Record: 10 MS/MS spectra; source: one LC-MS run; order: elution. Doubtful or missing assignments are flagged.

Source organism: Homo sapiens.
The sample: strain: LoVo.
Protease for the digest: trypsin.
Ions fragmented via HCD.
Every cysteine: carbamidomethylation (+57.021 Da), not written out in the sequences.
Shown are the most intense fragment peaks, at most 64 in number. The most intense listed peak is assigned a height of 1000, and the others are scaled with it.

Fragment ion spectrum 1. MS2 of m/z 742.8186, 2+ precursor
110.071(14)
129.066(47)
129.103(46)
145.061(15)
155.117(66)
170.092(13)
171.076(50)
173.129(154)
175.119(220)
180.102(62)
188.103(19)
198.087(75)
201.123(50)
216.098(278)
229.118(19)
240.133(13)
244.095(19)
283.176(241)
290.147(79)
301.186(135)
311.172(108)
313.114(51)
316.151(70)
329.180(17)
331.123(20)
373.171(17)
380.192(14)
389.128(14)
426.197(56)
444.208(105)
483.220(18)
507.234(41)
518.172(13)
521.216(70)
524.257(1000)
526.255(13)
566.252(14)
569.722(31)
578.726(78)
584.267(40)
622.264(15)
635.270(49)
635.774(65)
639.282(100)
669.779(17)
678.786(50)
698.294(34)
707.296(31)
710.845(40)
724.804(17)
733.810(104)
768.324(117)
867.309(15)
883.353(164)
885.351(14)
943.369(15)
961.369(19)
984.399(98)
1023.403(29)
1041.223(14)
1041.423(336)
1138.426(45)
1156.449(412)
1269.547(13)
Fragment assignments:
  175.119 y1 +R
  290.147 y2 +D
  524.257 y4 +PH
  639.282 y5 +D
  768.324 y6 +E
  883.353 y7 +D
  984.399 y8 +T
  1041.423 y9 +G
  521.216 y9++
  1156.449 y10 +D
  578.726 y10++
  635.270 y11++ +I
  678.786 y12++ +S
  707.296 y13++ +G
  129.066 b2 +AG
  216.098 b3 +S
  329.180 b4 +I
  444.208 b5 +D
  961.369 b10
  507.234 y4-NH3
  1023.403 y9-H2O
  569.722 y10-H2O++
  669.779 y12-H2O++
  698.294 y13-H2O++
  198.087 b3-H2O
  311.172 b4-H2O
  426.197 b5-H2O
  483.220 b6-H2O
  584.267 b7-H2O
  943.369 b10-H2O
  188.103 a3
  301.186 a4
  733.810 parent-H2O++
  145.061 int(GS)
  173.129 int(SI-CO)
  201.123 int(SI)
  229.118 int(ID)
  316.151 int(SID)
  373.171 int(GSID)
  389.128 int(DGTD)
  110.071 Imm-H
  635.774 y11++ isotope
Candidates:
- AGSIDGTDEDPHDR, near certain

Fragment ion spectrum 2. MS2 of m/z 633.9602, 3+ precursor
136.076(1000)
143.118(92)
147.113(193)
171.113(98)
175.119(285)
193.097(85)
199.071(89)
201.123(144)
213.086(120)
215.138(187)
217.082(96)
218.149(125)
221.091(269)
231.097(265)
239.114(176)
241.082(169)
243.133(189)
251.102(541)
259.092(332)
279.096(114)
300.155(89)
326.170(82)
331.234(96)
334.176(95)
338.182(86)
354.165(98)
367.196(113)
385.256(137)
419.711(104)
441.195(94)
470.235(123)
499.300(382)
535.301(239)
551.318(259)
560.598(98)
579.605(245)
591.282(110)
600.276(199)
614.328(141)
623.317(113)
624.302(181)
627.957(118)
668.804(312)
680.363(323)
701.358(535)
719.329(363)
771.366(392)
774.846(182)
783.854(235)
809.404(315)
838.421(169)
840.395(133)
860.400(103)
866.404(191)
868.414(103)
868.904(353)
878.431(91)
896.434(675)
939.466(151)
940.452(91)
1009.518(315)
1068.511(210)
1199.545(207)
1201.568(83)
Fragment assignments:
  175.119 y1 +R
  385.256 y3 +PL
  499.300 y4 +N
  614.328 y5 +D
  701.358 y6 +S
  838.421 y7 +H
  419.711 y7++
  939.466 y8 +T
  470.235 y8++
  1068.511 y9 +E
  1199.545 y10 +M
  600.276 y10++
  668.804 y11++ +H
  719.329 y12++ +T
  783.854 y13++ +E
  840.395 y14++ +L
  560.598 y14+++
  868.904 y15++ +G
  579.605 y15+++
  221.091 b2 +YG
  334.176 b3 +L
  774.846 y13-H2O++
  860.400 y15-NH3++
  193.097 a2
  627.957 parent-H2O+++
  143.118 int(GL-CO)
  171.113 int(GL)
  213.086 int(ET-H2O)
  215.138 int(LE-CO)
  231.097 int(ET)
  239.114 int(TH)
  243.133 int(LE)
  300.155 int(GLE)
  136.076 Imm-Y
Candidates:
- YGLETHMETHSDNPLR, near certain

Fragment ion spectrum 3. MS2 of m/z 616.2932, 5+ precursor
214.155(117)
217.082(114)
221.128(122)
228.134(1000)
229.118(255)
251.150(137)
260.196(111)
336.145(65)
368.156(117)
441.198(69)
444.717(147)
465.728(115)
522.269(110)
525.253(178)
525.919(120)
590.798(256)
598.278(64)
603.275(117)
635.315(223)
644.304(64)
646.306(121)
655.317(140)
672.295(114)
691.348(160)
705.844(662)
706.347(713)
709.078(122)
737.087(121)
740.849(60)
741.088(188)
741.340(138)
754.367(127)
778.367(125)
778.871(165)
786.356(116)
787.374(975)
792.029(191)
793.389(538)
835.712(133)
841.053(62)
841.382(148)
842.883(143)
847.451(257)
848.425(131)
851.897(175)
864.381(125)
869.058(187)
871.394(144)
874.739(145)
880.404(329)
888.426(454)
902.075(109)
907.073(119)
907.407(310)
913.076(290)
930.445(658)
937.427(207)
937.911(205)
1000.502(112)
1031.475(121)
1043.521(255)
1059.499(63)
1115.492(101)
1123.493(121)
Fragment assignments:
  260.196 y2 +IK
  635.315 y5 +SCQ
  793.389 y7 +SA
  930.445 y8 +H
  465.728 y8++
  1043.521 y9 +L
  522.269 y9++
  590.798 y10++ +H
  655.317 y11++ +E
  705.844 y12++ +T
  787.374 y13++ +Y
  525.253 y13+++
  851.897 y14++ +E
  880.404 y15++ +G
  937.427 y16++ +N
  1123.493 y19++ +ENE
  792.029 y20+++ +K
  841.053 y21+++ +F
  874.739 y22+++ +T
  913.076 y23+++ +D
  228.134 b2 +VQ
  778.367 y13-H2O++
  842.883 y14-H2O++
  871.394 y15-H2O++
  217.082 int(DT)
  229.118 int(ID)
  251.150 int(HL)
  368.156 int(TEH)
  706.347 y12++ isotope
  778.871 y13-H2O++ isotope
  841.382 y21+++ isotope
Candidates:
- VQIDTFKENENGEYTEHLHSASCQIK, toss-up
- VQIDTFKQNEN[Deamidated]GEYTEHLHSASCQIK, long shot
- VQIDTFKQN[Deamidated]ENGEYTEHLHSASCQIK, long shot
- VQIDTFKQ[Deamidated]NENGEYTEHLHSASCQIK, long shot

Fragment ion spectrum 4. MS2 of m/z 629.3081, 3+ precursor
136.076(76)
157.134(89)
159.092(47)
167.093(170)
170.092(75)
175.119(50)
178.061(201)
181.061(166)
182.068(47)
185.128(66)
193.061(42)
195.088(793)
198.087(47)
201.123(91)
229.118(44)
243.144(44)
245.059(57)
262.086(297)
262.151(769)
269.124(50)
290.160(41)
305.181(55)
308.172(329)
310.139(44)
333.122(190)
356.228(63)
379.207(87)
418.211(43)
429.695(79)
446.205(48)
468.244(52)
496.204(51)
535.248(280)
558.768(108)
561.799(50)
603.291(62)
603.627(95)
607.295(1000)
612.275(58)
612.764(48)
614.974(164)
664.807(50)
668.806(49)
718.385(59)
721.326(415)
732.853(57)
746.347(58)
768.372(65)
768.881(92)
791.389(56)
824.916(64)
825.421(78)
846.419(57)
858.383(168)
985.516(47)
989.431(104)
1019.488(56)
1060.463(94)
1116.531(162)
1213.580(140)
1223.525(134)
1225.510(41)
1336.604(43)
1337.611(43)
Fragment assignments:
  175.119 y1 +R
  262.151 y2 +S
  535.248 y5 +GTD
  721.326 y6 +W
  858.383 y7 +H
  429.695 y7++
  989.431 y8 +M
  1060.463 y9 +A
  1223.525 y10 +Y
  1336.604 y11 +I
  668.806 y11++
  846.419 y14++ +LAK[Carbamyl]
  195.088 b2 +GH
  308.172 b3 +L
  379.207 b4 +A
  290.160 b3-H2O
  167.093 a2
  157.134 int(LA-CO)
  185.128 int(LA)
  243.144 int(AK[Carbamyl])
  356.228 int(LAK[Carbamyl])
  136.076 Imm-Y
  159.092 Imm-W
  1337.611 y11 isotope
Candidates:
- GHLAK[Carbamyl]IYAMHWGTDSR, likely
- [Carbamyl]-GHLAKIYAMHWGTDSR, long shot
These differ only in where the modification sits.
Likely co-fragmented peptide: NM[Oxidation]AILDPPDADHLYSAK, charge 3, m/z 629.64; its peaks: b2 262.086, y3 305.181, b3 333.122, b4 446.205, y4 468.244, y6 718.385, y10 1116.531, y11 1213.580

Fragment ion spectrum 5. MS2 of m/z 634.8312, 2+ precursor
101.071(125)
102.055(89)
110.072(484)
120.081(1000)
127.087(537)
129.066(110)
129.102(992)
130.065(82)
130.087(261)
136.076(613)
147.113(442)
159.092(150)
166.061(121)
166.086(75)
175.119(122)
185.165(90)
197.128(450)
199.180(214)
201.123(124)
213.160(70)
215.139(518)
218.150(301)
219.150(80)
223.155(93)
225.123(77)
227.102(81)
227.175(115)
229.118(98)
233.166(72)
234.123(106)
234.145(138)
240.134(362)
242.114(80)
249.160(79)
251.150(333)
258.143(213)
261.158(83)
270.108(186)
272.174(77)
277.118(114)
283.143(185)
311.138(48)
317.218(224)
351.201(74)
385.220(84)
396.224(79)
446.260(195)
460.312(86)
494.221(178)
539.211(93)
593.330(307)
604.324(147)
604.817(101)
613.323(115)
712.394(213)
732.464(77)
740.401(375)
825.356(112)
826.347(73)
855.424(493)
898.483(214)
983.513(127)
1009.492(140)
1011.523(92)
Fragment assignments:
  147.113 y1 +K
  218.150 y2 +A
  317.218 y3 +V
  446.260 y4 +E
  593.330 y5 +F
  740.401 y6 +F
  855.424 y7 +D
  983.513 y8 +K
  129.102 y1-H2O
  130.087 y1-NH3
  201.123 y2-NH3
  396.224 b3-H2O
  258.143 a2
  539.211 int(DFFE)
  102.055 Imm-E
  120.081 Imm-F
Candidates:
- [Carbamyl]-EIKDFFEVAK, near certain

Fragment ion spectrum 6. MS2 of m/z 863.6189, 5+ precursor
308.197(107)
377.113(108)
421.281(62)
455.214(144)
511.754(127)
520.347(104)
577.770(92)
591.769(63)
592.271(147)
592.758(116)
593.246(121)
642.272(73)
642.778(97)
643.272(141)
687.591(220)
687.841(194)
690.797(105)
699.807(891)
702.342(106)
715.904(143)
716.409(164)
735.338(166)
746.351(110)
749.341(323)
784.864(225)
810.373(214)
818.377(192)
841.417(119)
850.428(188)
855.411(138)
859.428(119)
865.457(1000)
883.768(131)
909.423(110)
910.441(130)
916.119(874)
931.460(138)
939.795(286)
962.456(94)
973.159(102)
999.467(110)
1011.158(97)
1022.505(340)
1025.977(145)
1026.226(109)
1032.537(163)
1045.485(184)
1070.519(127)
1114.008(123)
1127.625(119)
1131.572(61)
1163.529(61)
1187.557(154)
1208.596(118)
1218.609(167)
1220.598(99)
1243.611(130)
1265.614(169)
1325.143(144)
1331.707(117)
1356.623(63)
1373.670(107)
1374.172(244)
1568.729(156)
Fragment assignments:
  1208.596 y10
  1265.614 y11 +G
  810.373 y14++ +GCH
  1045.485 y18++
  1114.008 y19++ +H
  1163.529 y20++ +V
  1325.143 y23++ +PLI
  883.768 y23+++
  1373.670 y24++ +P
  916.119 y24+++
  939.795 y25+++ +A
  1011.158 y27+++ +DV
  746.351 b7
  909.423 b8 +Y
  455.214 b8++
  1022.505 b9 +L
  511.754 b9++
  591.769 b10++ +C
  699.807 b12++ +TD
  749.341 b13++ +V
  1568.729 b14 +A
  784.864 b14++
  690.797 b12-H2O++
  308.197 int(PPL)
  377.113 int(CTD)
  421.281 int(PPLI)
  520.347 int(PPLIV)
  1374.172 y24++ isotope
Candidates:
- LTADAHHYLCTDVAPPLIVHNIQN[Deamidated]GCHGPICTEYAINK, likely
- LTADAHHYLCTDVAPPLIVHN[Deamidated]IQNGCHGPICTEYAINK, long shot
- LTADAHHYLCTDVAPPLIVHNIQ[Deamidated]NGCHGPICTEYAINK, long shot
These differ only in where the modification sits.

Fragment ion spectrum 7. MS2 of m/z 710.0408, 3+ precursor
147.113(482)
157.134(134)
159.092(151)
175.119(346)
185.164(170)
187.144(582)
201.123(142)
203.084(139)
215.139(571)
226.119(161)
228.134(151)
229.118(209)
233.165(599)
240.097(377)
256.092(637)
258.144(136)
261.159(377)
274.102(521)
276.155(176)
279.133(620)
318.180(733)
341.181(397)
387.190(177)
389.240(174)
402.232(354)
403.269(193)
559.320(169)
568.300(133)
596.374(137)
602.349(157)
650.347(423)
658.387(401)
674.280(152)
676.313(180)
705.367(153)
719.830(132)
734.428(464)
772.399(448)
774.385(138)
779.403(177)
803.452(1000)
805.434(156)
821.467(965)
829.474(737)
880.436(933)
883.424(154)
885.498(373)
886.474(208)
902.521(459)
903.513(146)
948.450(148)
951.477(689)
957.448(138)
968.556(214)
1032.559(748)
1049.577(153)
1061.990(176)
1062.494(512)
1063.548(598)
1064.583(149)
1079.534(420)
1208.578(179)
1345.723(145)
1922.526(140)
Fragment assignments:
  147.113 y1 +K
  276.155 y2 +E
  389.240 y3 +L
  650.347 y5 +NF
  779.403 y6 +E
  880.436 y7 +T
  951.477 y8 +A
  1079.534 y9 +Q
  1208.578 y10 +E
  734.428 b7
  821.467 b8 +S
  1049.577 b10 +VE
  258.144 y2-H2O
  1062.494 y9-NH3
  226.119 b2-NH3
  803.452 b8-H2O
  402.232 b8-H2O++
  902.521 b9-H2O
  903.513 b9-NH3
  1032.559 b10-NH3
  201.123 int(VE-CO)
  229.118 int(VE)
  233.165 int(FL-CO)
  261.159 int(FL)
  387.190 int(ASVE)
Candidates:
- [Carbamyl]-KAHVLAASVEQATENFLEK, near certain

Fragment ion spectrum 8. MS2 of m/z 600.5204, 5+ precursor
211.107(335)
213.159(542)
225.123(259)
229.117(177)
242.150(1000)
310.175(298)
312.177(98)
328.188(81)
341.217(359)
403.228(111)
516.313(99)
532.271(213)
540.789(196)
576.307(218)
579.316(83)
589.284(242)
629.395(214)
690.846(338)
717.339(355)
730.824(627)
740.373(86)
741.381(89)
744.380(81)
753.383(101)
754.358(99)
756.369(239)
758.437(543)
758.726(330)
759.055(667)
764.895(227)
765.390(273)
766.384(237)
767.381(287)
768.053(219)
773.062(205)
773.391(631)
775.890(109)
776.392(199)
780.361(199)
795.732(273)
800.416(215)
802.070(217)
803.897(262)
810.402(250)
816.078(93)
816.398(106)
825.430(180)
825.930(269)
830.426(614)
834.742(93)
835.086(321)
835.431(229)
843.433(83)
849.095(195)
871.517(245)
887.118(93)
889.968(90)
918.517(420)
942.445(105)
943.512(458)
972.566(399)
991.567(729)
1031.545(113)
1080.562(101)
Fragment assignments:
  312.177 y2 +HR
  589.284 y4 +YN
  717.339 y5 +Q
  830.426 y6 +L
  943.512 y7 +L
  1080.562 y8 +H
  540.789 y8++
  576.307 y9++ +A
  690.846 y11++ +ND
  740.373 y12++ +V
  775.890 y13++ +A
  825.430 y14++ +V
  773.062 y19+++
  816.078 y20+++ +E
  849.095 y21+++ +V
  242.150 b2 +IQ
  341.217 b3 +V
  1031.545 b9
  532.271 y8-NH3++
  767.381 y13-NH3++
  225.123 b2-NH3
  776.392 y13++ isotope
  825.930 y14++ isotope
Candidates:
- IQVLVEPDHFK[Carbamyl]VAVNDAHLLQYNHR, very likely
- [Carbamyl]-IQVLVEPDHFKVAVNDAHLLQYNHR, long shot
These differ only in where the modification sits.

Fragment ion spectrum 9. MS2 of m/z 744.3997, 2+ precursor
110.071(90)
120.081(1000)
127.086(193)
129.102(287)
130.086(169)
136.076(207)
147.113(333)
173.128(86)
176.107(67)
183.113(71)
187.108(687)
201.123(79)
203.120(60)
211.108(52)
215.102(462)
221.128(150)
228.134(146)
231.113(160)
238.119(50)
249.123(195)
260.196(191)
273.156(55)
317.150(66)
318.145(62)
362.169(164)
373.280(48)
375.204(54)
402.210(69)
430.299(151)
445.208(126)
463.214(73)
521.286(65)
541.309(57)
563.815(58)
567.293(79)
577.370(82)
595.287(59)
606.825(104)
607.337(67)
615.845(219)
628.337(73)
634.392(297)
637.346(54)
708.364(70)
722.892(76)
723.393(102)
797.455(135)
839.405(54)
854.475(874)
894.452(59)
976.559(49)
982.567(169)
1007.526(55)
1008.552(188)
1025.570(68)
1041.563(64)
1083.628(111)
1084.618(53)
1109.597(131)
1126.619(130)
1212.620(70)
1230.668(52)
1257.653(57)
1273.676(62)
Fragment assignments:
  147.113 y1 +K
  260.196 y2 +I
  373.280 y3 +L
  430.299 y4 +G
  577.370 y5 +F
  634.392 y6 +G
  797.455 y7 +Y
  854.475 y8 +G
  1025.570 y9 +K[Carbamyl]
  1126.619 y10 +T
  563.815 y10++
  1273.676 y11 +F
  637.346 y11++
  215.102 b2 +DV
  362.169 b3 +F
  463.214 b4 +T
  129.102 y1-H2O
  130.086 y1-NH3
  1008.552 y9-NH3
  1109.597 y10-NH3
  628.337 y11-H2O++
  445.208 b4-H2O
  187.108 a2
  221.128 int(FT-CO)
  231.113 int(FT-H2O)
  249.123 int(FT)
  273.156 int(TK[Carbamyl])
  375.204 int(GFGL)
  120.081 Imm-F
  136.076 Imm-Y
Candidates:
- DVFTK[Carbamyl]GYGFGLIK, near certain

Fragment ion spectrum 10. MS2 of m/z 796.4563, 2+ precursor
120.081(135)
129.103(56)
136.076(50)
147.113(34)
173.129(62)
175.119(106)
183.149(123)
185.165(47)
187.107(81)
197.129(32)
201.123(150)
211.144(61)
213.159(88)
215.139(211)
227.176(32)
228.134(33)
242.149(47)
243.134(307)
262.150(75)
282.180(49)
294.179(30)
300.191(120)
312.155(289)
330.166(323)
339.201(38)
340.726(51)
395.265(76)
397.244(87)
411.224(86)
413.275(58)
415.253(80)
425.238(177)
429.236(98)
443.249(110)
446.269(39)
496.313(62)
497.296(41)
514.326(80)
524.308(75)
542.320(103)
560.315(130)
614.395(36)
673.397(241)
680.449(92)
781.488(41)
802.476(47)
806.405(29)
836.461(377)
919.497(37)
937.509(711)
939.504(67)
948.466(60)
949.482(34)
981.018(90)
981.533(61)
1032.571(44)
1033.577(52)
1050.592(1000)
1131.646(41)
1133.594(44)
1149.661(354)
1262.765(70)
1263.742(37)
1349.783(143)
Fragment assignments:
  175.119 y1 +R
  262.150 y2 +S
  446.269 y4 +AI
  560.315 y5 +N
  673.397 y6 +I
  836.461 y7 +Y
  937.509 y8 +T
  1050.592 y9 +L
  1149.661 y10 +V
  1349.783 y12 +SL
  243.134 b2 +LE
  330.166 b3 +S
  443.249 b4 +L
  542.320 b5 +V
  1131.646 y10-H2O
  312.155 b3-H2O
  425.238 b4-H2O
  524.308 b5-H2O
  215.139 a2
  415.253 a4
  514.326 a5
  173.129 int(SL-CO)
  185.165 int(LV-CO)
  201.123 int(SL)
  213.159 int(LV)
  228.134 int(IN)
  282.180 int(SLV-H2O)
  300.191 int(SLV)
  413.275 int(SLVL)
  429.236 int(ESLV)
  136.076 Imm-Y
Candidates:
- LESLVLTYINAISR, near certain